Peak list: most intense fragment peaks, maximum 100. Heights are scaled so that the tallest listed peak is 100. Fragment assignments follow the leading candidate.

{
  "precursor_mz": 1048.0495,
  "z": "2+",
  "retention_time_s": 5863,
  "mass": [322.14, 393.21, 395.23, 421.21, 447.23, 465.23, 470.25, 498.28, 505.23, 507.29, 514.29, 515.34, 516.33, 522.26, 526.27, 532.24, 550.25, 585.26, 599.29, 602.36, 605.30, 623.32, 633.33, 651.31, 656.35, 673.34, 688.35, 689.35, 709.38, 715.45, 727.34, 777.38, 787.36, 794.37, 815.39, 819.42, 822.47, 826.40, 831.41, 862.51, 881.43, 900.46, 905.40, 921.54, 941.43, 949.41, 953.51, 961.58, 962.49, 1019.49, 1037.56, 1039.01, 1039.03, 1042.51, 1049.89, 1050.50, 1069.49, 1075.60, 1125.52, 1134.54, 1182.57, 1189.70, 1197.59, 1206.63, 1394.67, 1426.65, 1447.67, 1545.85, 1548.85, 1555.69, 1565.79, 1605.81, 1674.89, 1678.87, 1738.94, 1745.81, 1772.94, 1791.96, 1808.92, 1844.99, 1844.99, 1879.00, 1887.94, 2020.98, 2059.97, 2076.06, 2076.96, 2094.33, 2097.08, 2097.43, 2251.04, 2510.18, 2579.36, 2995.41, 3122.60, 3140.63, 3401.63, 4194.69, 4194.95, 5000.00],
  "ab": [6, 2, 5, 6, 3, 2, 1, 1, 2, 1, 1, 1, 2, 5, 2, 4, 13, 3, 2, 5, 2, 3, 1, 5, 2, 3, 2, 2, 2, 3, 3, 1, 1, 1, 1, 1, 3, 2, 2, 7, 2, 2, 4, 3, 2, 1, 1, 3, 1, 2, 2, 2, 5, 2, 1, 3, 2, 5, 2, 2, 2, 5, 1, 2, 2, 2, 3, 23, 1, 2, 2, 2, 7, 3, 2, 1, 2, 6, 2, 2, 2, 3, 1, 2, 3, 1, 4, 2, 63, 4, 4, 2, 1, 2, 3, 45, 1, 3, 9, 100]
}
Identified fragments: 602.36 -> y5, 715.45 -> y6 +L, 862.51 -> y7 +F, 961.58 -> y8 +V, 1189.70 -> y10 +LD, 1545.85 -> y13 +PC[Carbamidomethyl]V, 1674.89 -> y14 +E, 1844.99 -> y16 +AV, 322.14 -> b3 +SYA, 421.21 -> b4 +V, 550.25 -> b5 +E, 1019.49 -> b9, 532.24 -> b5-H2O, 393.21 -> a4, 522.26 -> a5, 1039.03 -> p-H2O++
Best hit: SYAVEPC[Carbamidomethyl]VLDVFLSLNIR
Certainty: 0.65
Close rivals: SYAVEPC[Carbamidomethyl]VLDVFISLNIR 0.35
The I/L forms fit the peaks equally well.
Precursor neutral mass: 2094.084 Da

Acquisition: Derived from Adineta vaga. Sample conditions: material: whole animal soluble protein extract. Digestion enzyme: trypsin. The experiment used timsTOF Pro as its mass spectrometer.